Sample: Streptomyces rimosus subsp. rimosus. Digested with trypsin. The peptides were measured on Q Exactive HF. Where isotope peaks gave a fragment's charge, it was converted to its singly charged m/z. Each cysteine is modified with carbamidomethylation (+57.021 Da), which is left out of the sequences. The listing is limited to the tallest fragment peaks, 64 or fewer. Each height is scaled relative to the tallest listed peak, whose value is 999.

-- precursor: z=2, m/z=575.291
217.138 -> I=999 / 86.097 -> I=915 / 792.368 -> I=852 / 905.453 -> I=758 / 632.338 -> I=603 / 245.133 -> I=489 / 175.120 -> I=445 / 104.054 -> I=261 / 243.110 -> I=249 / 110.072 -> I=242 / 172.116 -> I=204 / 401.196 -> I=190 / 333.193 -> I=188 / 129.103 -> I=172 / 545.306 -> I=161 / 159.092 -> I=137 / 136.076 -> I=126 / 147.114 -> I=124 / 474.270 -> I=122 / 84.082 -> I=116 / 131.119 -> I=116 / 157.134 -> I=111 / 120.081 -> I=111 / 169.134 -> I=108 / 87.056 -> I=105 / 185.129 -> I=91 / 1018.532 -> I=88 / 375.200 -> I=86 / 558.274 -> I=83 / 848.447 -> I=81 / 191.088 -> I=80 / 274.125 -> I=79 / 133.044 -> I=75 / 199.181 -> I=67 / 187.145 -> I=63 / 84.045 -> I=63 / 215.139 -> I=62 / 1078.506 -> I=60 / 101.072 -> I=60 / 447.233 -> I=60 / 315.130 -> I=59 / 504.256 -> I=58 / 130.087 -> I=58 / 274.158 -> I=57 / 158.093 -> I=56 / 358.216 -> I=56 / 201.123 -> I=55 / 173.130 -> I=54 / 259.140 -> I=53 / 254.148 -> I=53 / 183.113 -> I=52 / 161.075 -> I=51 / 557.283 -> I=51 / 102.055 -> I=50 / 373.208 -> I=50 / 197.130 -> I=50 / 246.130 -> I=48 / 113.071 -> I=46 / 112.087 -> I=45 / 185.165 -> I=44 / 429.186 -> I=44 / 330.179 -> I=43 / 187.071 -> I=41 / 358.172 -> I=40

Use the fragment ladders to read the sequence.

Converting the precursor at m/z 575.291 (2+) to neutral mass gives 1148.567 Da.

Reading the y ions from the C-terminus, with water plus a proton (19.018) as the start:
y1 175.120: +156.102 = R
y3 375.200: +200.080 = a gap consistent with A + E
y4 474.270: +99.070 = V
y5 545.306: +71.036 = A
y6 632.338: +87.032 = S
y7 792.368: +160.030 = C(+57.02)
y8 905.453: +113.085 = L/I
y9 1018.532: +113.079 = L/I
Step from the last y ion to MH+: 131.04 = M

b-ion series, N-terminus onward, starting at 1.007 (a proton):
b2 245.133: +244.126 = a gap consistent with F + P, or L/I + M
b3 358.216: +113.083 = L/I

Together the steps give MLLCSAV<200.080>R, with each open stretch written as its mass. Any L could be I.

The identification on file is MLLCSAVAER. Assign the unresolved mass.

AE accounts for the 200.080 gap (calc. 200.080).
Whole peptide: calculated 1148.568 Da, measured 1148.567.

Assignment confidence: firm
Fragment assignments: 84.045 is Imm-E-H2O; 86.097 is Imm-L/I; 102.055 is Imm-E; 104.054 is Imm-M; 112.087 is Imm-R-NH3; 133.044 is Imm-C(cam); 158.093 is y1-NH3; 175.120 is y1; 217.138 is a2; 245.133 is b2; 246.130 is internal LC-CO; 274.125 is internal LC; 358.172 is y3-NH3; 358.216 is b3; 375.200 is y3; 474.270 is y4; 545.306 is y5; 632.338 is y6; 792.368 is y7; 905.453 is y8; 1018.532 is y9